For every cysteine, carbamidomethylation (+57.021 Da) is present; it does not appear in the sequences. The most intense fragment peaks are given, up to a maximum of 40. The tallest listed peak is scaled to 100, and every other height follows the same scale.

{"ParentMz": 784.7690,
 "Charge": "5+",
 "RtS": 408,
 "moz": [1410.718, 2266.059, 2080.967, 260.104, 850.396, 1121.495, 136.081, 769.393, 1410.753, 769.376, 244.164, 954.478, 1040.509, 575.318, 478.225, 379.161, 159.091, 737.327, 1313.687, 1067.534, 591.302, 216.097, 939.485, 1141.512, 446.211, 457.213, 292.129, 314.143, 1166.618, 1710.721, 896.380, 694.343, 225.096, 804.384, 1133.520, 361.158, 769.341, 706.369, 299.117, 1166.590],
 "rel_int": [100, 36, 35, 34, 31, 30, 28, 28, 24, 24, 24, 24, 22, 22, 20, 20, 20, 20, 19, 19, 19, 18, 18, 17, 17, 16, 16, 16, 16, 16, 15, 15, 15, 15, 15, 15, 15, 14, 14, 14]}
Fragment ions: y5 at 575.318, y7 at 769.393, y9 at 939.485, y11 at 1166.618, y12 at 1313.687, y13 at 1410.753, y17 2+ at 954.478, y19 2+ at 1040.509, y20 at 2266.059, b2 at 260.104, b4 at 446.211, b6 at 737.327, b7 at 850.396, b9 at 1141.512, internal QNA at 314.143, internal SQY at 379.161, internal VSQY at 478.225, W immonium at 159.091
Likeliest peptide: MQVSQYLYQNAQSIWGDCISHPFVQGIGHGTLER
Match probability: 90%
Mods: only the fixed ones
Chemical formula: C173H259N49O52S2
Calculated monoisotopic mass: 3918.8570 Da
Error: -12.3 ppm
Matched intensity: 45%
Cleavages seen: 14 of 33
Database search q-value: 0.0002

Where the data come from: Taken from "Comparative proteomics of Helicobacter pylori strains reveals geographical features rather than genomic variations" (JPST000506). The sample: organism: Helicobacter pylori. enzyme=trypsin.